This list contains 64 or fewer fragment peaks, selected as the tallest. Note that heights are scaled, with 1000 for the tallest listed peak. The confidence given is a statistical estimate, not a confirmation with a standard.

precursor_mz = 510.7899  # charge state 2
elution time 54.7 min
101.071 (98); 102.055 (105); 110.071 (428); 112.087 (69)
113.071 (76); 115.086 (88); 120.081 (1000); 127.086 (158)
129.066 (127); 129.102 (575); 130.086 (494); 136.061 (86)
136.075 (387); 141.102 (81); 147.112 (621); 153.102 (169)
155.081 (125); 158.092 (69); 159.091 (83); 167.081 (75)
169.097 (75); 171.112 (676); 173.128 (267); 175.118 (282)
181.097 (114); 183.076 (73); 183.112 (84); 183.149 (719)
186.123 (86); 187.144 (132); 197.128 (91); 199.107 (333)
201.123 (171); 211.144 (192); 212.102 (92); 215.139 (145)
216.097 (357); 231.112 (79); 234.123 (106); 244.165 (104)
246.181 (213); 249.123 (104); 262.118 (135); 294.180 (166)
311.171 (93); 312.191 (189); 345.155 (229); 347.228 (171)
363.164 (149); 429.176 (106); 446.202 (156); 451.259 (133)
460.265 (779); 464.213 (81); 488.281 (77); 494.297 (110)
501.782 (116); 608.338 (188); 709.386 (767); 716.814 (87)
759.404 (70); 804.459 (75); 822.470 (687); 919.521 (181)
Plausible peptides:
#1 TPLTNFTVK - very strong, 99%
PTMs: none | Calculated monoisotopic mass: 1019.5651 Da | From protein: Serine/threonine protein phosphatase 2A regulatory subunit (Bma-pptr-1, A0A7I4KMN3) | Protein positions: 495-503 | Precursor neutral mass: 1019.565 Da | Order taken from the database: none
Interpreted peaks:
101.071 (98) [unknown]; 102.055 (105) [unknown]; 110.071 (428) [unknown]; 112.087 (69) [unknown]
113.071 (76) [unknown]; 115.086 (88) [unknown]; 120.081 (1000) [imm(F)]; 127.086 (158) [unknown]
129.066 (127) [unknown]; 129.102 (575) [y1-H2O]; 130.086 (494) [y1-NH3]; 136.061 (86) [unknown]
136.075 (387) [unknown]; 141.102 (81) [unknown]; 147.112 (621) [y1]; 153.102 (169) [unknown]
155.081 (125) [unknown]; 158.092 (69) [unknown]; 159.091 (83) [unknown]; 167.081 (75) [unknown]
169.097 (75) [unknown]; 171.112 (676) [a2]; 173.128 (267) [internal-TV-CO]; 175.118 (282) [unknown]
181.097 (114) [b2-H2O]; 183.076 (73) [unknown]; 183.112 (84) [internal-TV-H2O]; 183.149 (719) [internal-PL-CO]
186.123 (86) [unknown]; 187.144 (132) [internal-LT-CO]; 197.128 (91) [internal-LT-H2O]; 199.107 (333) [b2]
201.123 (171) [internal-TV]; 211.144 (192) [internal-PL]; 212.102 (92) [unknown]; 215.139 (145) [internal-LT]
216.097 (357) [internal-TN]; 231.112 (79) [internal-FT-H2O]; 234.123 (106) [internal-NF-CO]; 244.165 (104) [unknown]
246.181 (213) [y2]; 249.123 (104) [internal-FT]; 262.118 (135) [internal-NF]; 294.180 (166) [b3-H2O]
311.171 (93) [unknown]; 312.191 (189) [b3]; 345.155 (229) [internal-TNF-H2O]; 347.228 (171) [y3]
363.164 (149) [internal-TNF]; 429.176 (106) [unknown]; 446.202 (156) [unknown]; 451.259 (133) [y8-H2O++]
460.265 (779) [y8++]; 464.213 (81) [internal-TNFT]; 488.281 (77) [unknown]; 494.297 (110) [y4]
501.782 (116) [p-H2O++]; 608.338 (188) [y5]; 709.386 (767) [y6]; 716.814 (87) [unknown]
759.404 (70) [unknown]; 804.459 (75) [y7-H2O]; 822.470 (687) [y7]; 919.521 (181) [y8]

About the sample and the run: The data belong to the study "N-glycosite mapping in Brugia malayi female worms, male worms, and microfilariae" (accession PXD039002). The sample under study is from Brugia malayi. Sample conditions: material: microfilariae; time: microfilariae; treatment: PNGase F deglycosylation in 18O water; extract: total tryptic peptides (no enrichment). For digestion, trypsin was used. Instrument: Q Exactive (fragmentation by HCD).